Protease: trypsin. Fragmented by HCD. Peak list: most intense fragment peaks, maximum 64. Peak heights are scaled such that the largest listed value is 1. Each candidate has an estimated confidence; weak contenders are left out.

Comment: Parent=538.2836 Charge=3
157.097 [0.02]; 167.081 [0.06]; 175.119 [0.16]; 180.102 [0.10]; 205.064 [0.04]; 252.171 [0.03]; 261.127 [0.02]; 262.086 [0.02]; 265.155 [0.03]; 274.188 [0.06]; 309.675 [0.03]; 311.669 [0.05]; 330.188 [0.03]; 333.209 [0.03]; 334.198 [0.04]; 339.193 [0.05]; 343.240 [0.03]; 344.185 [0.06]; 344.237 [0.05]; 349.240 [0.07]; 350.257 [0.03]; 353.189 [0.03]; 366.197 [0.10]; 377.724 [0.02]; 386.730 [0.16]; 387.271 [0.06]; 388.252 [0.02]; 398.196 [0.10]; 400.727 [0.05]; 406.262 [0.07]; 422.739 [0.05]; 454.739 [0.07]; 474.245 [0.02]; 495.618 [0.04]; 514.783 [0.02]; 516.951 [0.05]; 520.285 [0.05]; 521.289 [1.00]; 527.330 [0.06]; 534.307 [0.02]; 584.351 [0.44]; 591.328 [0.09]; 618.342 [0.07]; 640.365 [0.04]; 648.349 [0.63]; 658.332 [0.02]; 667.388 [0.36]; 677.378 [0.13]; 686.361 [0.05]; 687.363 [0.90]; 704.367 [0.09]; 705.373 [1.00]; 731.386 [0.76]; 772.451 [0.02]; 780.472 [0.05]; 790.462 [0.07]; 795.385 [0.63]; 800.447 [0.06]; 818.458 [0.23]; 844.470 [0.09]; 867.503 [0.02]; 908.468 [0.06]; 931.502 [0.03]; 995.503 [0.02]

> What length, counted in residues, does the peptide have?
The peptide is 12 residues long.

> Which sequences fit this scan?
[+304.2071]-TDPSIM[+15.9949]GGM[+15.9949]IVR (prob. 99%)

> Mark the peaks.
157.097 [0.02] [none]; 167.081 [0.06] [none]; 175.119 [0.16] [y1]; 180.102 [0.10] [none]; 205.064 [0.04] [internal M[+15.9949]G]; 252.171 [0.03] [none]; 261.127 [0.02] [internal IM[+15.9949]]; 262.086 [0.02] [internal M[+15.9949]GG]; 265.155 [0.03] [none]; 274.188 [0.06] [y2]; 309.675 [0.03] [none]; 311.669 [0.05] [none]; 330.188 [0.03] [none]; 333.209 [0.03] [none]; 334.198 [0.04] [none]; 339.193 [0.05] [none]; 343.240 [0.03] [none]; 344.185 [0.06] [none]; 344.237 [0.05] [none]; 349.240 [0.07] [none]; 350.257 [0.03] [none]; 353.189 [0.03] [none]; 366.197 [0.10] [y7-CH4SO++]; 377.724 [0.02] [none]; 386.730 [0.16] [none]; 387.271 [0.06] [y3]; 388.252 [0.02] [none]; 398.196 [0.10] [y7++]; 400.727 [0.05] [none]; 406.262 [0.07] [b1]; 422.739 [0.05] [y8-CH4SO++]; 454.739 [0.07] [y8++]; 474.245 [0.02] [none]; 495.618 [0.04] [none]; 514.783 [0.02] [none]; 516.951 [0.05] [precursor-CH4SO+++]; 520.285 [0.05] [none]; 521.289 [1.00] [b2]; 527.330 [0.06] [y5-CH4SO]; 534.307 [0.02] [y4]; 584.351 [0.44] [y6-CH4SO]; 591.328 [0.09] [y5]; 618.342 [0.07] [b3]; 640.365 [0.04] [none]; 648.349 [0.63] [y6]; 658.332 [0.02] [none]; 667.388 [0.36] [none]; 677.378 [0.13] [a4]; 686.361 [0.05] [none]; 687.363 [0.90] [b4-H2O]; 704.367 [0.09] [none]; 705.373 [1.00] [b4]; 731.386 [0.76] [y7-CH4SO]; 772.451 [0.02] [none]; 780.472 [0.05] [none]; 790.462 [0.07] [a5]; 795.385 [0.63] [y7]; 800.447 [0.06] [b5-H2O]; 818.458 [0.23] [b5]; 844.470 [0.09] [y8-CH4SO]; 867.503 [0.02] [none]; 908.468 [0.06] [y8]; 931.502 [0.03] [y9-CH4SO]; 995.503 [0.02] [y9]

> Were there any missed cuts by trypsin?
It has none.

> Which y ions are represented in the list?
y1, y2, y3, y4, y5, y6, y7, y8 and y9.